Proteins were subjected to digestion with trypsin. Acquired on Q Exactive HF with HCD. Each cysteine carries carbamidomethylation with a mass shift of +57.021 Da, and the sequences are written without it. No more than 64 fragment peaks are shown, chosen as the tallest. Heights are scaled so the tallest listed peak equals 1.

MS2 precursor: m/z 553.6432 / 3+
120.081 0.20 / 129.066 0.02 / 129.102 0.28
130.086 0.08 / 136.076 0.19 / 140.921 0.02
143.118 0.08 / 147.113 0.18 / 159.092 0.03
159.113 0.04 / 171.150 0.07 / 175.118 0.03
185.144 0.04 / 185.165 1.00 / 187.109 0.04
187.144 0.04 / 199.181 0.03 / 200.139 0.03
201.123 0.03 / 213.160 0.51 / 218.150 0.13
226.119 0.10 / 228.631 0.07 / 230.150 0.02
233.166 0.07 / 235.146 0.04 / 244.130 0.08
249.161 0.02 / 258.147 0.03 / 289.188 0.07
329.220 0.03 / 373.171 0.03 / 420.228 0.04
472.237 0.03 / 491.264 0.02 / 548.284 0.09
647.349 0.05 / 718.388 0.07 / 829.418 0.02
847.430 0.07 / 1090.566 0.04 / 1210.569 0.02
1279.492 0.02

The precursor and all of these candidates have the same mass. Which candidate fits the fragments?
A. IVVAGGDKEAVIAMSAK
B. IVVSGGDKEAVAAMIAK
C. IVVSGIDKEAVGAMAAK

C, namely IVVSGIDKEAVGAMAAK.

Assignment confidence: very strong, 99%
Assigned peaks: 147.113 is y1 | 218.150 is y2 | 289.188 is y3 | 420.228 is y4 | 491.264 is y5 | 548.284 is y6 | 647.349 is y7 | 718.388 is y8 | 847.430 is y9 | 1090.566 is y11 | 213.160 is b2 | 129.102 is y1-H2O | 130.086 is y1-NH3 | 200.139 is y2-H2O | 201.123 is y2-NH3 | 829.418 is y9-H2O | 185.165 is a2 | 129.066 is internal GA | 159.113 is internal VS-CO | 187.109 is internal VS | 230.150 is internal KE-CO | 244.130 is internal DK | 258.147 is internal KE | 373.171 is internal DKE